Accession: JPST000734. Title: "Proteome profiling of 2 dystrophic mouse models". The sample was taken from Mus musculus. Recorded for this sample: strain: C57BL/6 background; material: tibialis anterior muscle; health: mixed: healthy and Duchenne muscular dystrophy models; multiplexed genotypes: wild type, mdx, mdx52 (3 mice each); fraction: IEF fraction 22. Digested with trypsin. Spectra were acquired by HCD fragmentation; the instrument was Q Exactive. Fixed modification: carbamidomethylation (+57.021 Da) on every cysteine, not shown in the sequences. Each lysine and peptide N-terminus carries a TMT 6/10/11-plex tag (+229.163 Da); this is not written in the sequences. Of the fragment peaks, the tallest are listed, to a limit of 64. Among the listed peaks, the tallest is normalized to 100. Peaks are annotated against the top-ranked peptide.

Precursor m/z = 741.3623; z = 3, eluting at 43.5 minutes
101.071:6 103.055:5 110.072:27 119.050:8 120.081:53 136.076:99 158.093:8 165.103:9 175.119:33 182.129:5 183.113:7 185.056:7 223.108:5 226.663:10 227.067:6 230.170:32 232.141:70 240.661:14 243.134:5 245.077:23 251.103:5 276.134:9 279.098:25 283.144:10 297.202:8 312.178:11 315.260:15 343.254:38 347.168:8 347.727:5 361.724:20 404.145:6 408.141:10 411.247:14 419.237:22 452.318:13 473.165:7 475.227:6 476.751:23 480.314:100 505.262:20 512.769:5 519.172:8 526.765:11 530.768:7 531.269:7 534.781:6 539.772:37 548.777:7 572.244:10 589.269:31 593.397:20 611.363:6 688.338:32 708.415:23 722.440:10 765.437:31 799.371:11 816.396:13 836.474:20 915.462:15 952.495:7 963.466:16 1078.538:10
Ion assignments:
mz,ion
101.071,immonium Q
110.072,immonium H
120.081,immonium F
136.076,immonium Y
158.093,y1-NH3+
175.119,y1+
223.108,internal SY-CO
227.067,internal ED-H2O
230.170,cleaved tag
232.141,y2+
240.661,b2++
243.134,internal IE
245.077,internal ED
251.103,internal SY
276.134,internal FQ
297.202,b3++
315.260,a1+
343.254,b1+
347.168,y3+
361.724,b4++
419.237,b5++
452.318,a2+
475.227,y4+
476.751,b6++
480.314,b2+
505.262,b7++
539.772,b8-H2O++
548.777,b8++
572.244,y5-NH3+
589.269,y5+
593.397,b3+
688.338,y6+
722.440,b4+
799.371,y7-NH3+
816.396,y7+
952.495,b6+
963.466,y8+
1078.538,b8-H2O+
Proposed sequence: IHIEDDGSYFQVNQDGR
Posterior probability: 99%
Molecular formula: C93[13C]4H145N26[15N]O33
Protein match: Cytosolic iron-sulfur assembly component 3 (Ciao3, Q7TMW6)
Residues: 41-57
Taxon: Mus musculus
Residues the ladder does not order: none